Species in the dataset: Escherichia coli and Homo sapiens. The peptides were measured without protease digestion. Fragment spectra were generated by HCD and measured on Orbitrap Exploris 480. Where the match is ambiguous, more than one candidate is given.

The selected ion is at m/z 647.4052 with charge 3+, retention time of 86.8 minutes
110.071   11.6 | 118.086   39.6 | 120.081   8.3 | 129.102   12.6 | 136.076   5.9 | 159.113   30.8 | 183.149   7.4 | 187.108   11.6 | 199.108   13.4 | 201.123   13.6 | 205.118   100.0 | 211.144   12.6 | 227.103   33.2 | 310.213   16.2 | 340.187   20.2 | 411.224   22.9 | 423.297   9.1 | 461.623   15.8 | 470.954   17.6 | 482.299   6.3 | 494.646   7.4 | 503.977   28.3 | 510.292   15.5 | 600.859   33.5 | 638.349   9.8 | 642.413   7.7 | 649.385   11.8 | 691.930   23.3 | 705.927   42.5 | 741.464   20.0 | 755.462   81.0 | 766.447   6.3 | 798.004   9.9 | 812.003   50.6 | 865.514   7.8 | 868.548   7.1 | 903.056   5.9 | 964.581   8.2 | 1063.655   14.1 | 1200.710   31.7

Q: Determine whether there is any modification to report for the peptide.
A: No modifications to list.

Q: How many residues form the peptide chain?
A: 18 residues long.

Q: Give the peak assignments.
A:
118.086: y1 +V
205.118: y2 +S
227.103: b2 +PE
340.187: b3 +L
411.224: b4 +A
510.292: b5 +V
638.349: b6 +Q
766.447: b7 +K
865.514: b8 +V
964.581: b9 +V
1063.655: b10 +V
1200.710: b11 +H
600.859: b11²⁺
649.385: b12²⁺ +P
705.927: b13²⁺ +L
755.462: b14²⁺ +V
812.003: b15²⁺ +L
868.548: b16²⁺ +L
187.108: y2-H2O
903.056: b17-H2O²⁺
199.108: a2
482.299: a5
183.149: int(PL-CO)
201.123: int(LS)
211.144: int(PL)
310.213: int(PLV)
423.297: int(PLVL)
110.071: imm. H

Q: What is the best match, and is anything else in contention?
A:
1. PELAVQKVVVHPLVLLSV (confidence 0.99)

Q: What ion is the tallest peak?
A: The peak at m/z 205.118 belongs to y2, i.e. the last 2 residues (SV), charge 1+.